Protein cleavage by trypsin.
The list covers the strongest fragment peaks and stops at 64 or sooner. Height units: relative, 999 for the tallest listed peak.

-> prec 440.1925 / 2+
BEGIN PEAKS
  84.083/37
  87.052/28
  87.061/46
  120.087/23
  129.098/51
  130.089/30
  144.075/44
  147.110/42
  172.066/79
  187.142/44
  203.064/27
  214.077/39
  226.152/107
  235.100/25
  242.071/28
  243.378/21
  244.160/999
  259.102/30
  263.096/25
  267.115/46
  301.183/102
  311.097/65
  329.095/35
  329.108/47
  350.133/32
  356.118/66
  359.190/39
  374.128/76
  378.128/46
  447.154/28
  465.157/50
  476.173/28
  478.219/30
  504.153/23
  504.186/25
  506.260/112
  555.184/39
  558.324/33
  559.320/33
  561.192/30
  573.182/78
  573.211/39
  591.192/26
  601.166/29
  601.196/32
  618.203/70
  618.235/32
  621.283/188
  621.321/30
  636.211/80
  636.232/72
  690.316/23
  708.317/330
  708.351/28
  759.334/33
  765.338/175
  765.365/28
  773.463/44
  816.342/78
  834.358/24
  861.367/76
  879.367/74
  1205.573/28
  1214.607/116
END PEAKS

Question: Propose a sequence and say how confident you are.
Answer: {"[Carbamidomethyl]-GGSDFDPK": "fairly high, 85%", "something else": "very low, 15%"}

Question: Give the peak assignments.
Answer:
  147.110 y1
  359.190 y3
  506.260 y4
  621.283 y5
  708.317 y6
  765.338 y7
  259.102 b3
  374.128 b4
  226.152 y2-18
  356.118 b4-18
  144.075 a2
  350.133 int(SDF)
  378.128 int(DFD)
  465.157 int(SDFD)

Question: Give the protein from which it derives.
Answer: NADP-specific glutamate dehydrogenase (gdhA, P55990, Helicobacter pylori), residues 125 to 132.

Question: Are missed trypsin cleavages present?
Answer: No missed cleavages.